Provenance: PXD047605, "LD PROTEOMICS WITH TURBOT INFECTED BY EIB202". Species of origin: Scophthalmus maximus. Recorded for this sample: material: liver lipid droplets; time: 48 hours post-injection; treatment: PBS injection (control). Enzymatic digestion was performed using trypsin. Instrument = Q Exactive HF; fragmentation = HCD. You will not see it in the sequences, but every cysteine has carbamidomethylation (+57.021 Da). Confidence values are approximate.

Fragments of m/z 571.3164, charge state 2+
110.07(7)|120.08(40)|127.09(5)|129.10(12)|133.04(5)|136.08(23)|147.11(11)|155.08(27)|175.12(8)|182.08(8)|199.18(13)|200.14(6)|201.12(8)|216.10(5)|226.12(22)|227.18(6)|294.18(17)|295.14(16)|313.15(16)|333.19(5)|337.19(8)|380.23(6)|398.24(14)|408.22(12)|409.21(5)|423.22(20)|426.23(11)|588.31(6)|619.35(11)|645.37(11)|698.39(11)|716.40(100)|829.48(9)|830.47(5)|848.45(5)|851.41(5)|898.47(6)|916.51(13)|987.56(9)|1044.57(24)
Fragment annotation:
  147.11 y1 +K
  294.18 y2 +F
  409.21 y3 +D
  619.35 y5 +PL
  716.40 y6 +P
  829.48 y7 +L
  916.51 y8 +S
  987.56 y9 +A
  1044.57 y10 +G
  155.08 b2 +PG
  226.12 b3 +A
  313.15 b4 +S
  426.23 b5 +L
  848.45 b9
  129.10 y1-18
  698.39 y6-18
  295.14 b4-18
  408.22 b5-18
  127.09 a2
  398.24 a5
  201.12 internal SL
  216.10 internal GAS
  423.22 internal PPLD
  120.08 imm. F
Interpretation: PGASLPPLDFK - 0.99
Mods: none
Precursor mass error: +0.3 ppm
Matched intensity: 77%
Precursor neutral mass: 1140.618 Da
Order not shown by the fragments: P7-L8